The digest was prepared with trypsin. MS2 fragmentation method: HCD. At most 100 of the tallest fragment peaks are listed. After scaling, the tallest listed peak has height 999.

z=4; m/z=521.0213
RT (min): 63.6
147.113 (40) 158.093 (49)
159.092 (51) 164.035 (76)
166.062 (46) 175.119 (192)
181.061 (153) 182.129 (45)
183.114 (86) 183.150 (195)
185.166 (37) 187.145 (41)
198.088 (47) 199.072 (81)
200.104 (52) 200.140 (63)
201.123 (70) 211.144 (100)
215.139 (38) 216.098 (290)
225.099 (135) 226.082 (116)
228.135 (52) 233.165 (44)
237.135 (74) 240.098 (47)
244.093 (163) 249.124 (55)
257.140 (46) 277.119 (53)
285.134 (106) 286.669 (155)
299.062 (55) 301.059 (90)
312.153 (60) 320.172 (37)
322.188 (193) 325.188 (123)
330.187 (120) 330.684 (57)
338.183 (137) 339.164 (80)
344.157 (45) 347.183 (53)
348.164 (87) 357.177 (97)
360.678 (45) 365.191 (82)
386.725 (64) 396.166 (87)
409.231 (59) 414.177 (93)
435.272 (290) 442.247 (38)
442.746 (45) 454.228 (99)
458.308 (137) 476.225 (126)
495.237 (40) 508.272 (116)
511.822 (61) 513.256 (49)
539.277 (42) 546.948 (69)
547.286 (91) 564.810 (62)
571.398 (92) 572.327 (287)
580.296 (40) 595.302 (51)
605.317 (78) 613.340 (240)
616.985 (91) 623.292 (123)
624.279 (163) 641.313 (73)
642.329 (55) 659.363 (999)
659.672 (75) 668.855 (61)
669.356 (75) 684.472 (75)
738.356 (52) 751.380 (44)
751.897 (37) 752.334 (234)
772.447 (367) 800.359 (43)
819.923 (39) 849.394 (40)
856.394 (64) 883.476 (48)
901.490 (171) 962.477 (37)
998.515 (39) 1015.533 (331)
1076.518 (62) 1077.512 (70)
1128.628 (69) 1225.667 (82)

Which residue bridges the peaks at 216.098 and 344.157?
Gap 128.059: glutamine (Q), residue mass 128.059.

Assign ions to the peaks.
y_1 175.12; y_2 322.19; y_3 435.27; y_4 572.33; y_4^2 286.67; y_5 659.36; y_5^2 330.19; y_6 772.45; y_6^2 386.73; y_7 901.49; y_8 1015.53; y_8^2 508.27; y_9 1128.63; y_9^2 564.81; y_10 1225.67; y_10^2 613.34; y_10^3 409.23; y_13^2 819.92; y_13^3 546.95; b_2 216.10; b_3 344.16; b_7 856.39; y_1-17 158.09; y_5-17 642.33; y_7-18 883.48; y_7-18^2 442.25; y_8-17 998.52; y_11-18^2 668.86; y_11-17^2 669.36; b_2-18 198.09; b_2-17 199.07; internal IS-18 183.11; internal PL-28 183.15; internal QV-28 200.14; internal IS 201.12; internal PL 211.14; internal SH 225.10; internal NE-18 226.08; internal QV 228.14; internal VH 237.14; internal NE 244.09; internal FE-28 249.12; internal HF-28 257.14; internal FE 277.12; internal HF 285.13; internal ISH-18 320.17; internal PLN 325.19; internal ISH 338.18; internal LNE-18 339.16; internal LNE 357.18; internal QVH 365.19; internal HFE-18 396.17; internal HFE 414.18; internal EPLN 454.23; y_13^3+i 547.29

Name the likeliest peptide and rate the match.
1. SQQVHFEPLNEISHIFR: firm, 99%

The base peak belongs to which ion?
m/z: 659.363 | Ion: y_5 | Description: the last 5 residues (SHIFR), charge 1+

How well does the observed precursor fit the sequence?
A theoretical m/z of 521.0195 puts the error at +3.4 ppm.

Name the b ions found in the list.
b2, b3 and b7.